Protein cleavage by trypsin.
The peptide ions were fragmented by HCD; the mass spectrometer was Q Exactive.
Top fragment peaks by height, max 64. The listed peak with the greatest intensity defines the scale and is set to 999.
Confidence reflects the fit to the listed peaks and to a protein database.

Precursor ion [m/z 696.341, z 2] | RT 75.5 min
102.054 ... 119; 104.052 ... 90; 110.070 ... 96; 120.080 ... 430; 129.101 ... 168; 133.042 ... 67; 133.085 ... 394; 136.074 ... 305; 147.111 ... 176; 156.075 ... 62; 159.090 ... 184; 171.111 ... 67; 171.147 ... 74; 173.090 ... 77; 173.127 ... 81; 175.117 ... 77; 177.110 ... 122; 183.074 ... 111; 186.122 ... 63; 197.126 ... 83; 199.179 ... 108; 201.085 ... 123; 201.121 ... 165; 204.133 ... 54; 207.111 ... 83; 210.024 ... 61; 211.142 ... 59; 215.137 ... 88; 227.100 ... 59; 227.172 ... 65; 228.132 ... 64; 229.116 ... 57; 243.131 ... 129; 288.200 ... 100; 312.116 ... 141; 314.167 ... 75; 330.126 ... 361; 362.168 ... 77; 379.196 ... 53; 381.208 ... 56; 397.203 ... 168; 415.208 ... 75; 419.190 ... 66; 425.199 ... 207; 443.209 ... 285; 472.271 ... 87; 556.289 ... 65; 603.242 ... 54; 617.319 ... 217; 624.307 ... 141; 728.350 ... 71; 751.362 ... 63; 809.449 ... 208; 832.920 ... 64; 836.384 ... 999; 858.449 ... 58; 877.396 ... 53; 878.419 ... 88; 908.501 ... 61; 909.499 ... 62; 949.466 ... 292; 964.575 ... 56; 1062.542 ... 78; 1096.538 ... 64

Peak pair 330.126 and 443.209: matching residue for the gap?
The peaks are 113.083 apart, matching leucine or isoleucine (L/I) with residue mass 113.084.

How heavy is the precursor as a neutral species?
1390.667 Da, which is the difference m/z − 1.00728 multiplied by 2.

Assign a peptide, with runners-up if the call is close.
EAEIIPDGWFSK
Confidence: confident
Competing matches: none in contention

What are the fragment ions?
147.11 is y1, 381.21 is y3, 624.31 is y5, 836.38 is y7, 949.47 is y8, 1062.54 is y9, 201.09 is b2, 330.13 is b3, 443.21 is b4, 556.29 is b5, 129.10 is y1-H2O, 183.07 is b2-H2O, 312.12 is b3-H2O, 425.20 is b4-H2O, 102.05 is a1, 173.09 is a2, 199.18 is int. II-CO, 211.14 is int. IP, 215.14 is int. EI-CO, 227.17 is int. II, 243.13 is int. EI, 314.17 is int. AEI, 120.08 is immonium F, 159.09 is immonium W

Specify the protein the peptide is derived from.
Follistatin-related protein 1 (FSTL1, Q12841), residues 130 to 141.